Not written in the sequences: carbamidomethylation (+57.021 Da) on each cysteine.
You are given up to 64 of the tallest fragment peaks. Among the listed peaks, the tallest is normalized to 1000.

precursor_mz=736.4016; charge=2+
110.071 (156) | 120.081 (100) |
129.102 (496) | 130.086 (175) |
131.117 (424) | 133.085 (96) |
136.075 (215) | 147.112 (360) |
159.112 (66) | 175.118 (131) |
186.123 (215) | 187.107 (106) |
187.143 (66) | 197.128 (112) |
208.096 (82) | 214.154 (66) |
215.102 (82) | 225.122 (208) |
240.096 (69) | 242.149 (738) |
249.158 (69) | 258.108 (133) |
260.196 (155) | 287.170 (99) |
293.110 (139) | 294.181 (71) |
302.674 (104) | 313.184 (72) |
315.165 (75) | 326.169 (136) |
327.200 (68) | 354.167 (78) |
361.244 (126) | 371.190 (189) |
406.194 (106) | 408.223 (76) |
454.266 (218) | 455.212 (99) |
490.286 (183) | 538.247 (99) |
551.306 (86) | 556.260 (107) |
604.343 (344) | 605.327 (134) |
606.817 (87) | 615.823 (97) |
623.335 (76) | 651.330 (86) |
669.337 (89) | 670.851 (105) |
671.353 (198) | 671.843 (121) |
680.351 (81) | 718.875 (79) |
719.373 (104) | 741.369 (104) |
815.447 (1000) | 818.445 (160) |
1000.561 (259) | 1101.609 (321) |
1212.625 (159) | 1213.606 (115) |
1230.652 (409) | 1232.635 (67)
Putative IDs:
* LQETGKPLDETLK (near certain)
Error: -2.9 ppm; Bond coverage: 8 of 12; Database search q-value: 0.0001; Protein's organism: Homo sapiens; Observed mass: 1470.789 Da; Cleavage: one end was not made by the enzyme
Fragment annotation: 129.10 is y1-H2O | 130.09 is y1-NH3 | 147.11 is y1 | 186.12 is int(GK) | 214.15 is a2 | 225.12 is b2-NH3 | 240.10 is int(QE-H2O) | 242.15 is b2 | 258.11 is int(QE) | 260.20 is y2 | 287.17 is int(TGK) | 326.17 is int(PLD) | 354.17 is b3-NH3 | 361.24 is y3 | 371.19 is b3 | 408.22 is y7++ | 454.27 is int(KPLD) | 455.21 is b4-NH3 | 490.29 is y4 | 551.31 is y10++ | 556.26 is int(PLDET) | 606.82 is b11++ | 615.82 is y11++ | 670.85 is y12-H2O++ | 671.35 is y12-NH3++ | 815.45 is y7 | 1000.56 is y9 | 1101.61 is y10 | 1212.63 is b11 | 1230.65 is y11

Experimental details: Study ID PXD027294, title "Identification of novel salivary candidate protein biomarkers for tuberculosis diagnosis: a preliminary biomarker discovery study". Organism: Homo sapiens. Sample conditions: material: saliva. The proteins underwent trypsin digestion. Fragmentation was carried out by HCD, with Q Exactive as the instrument.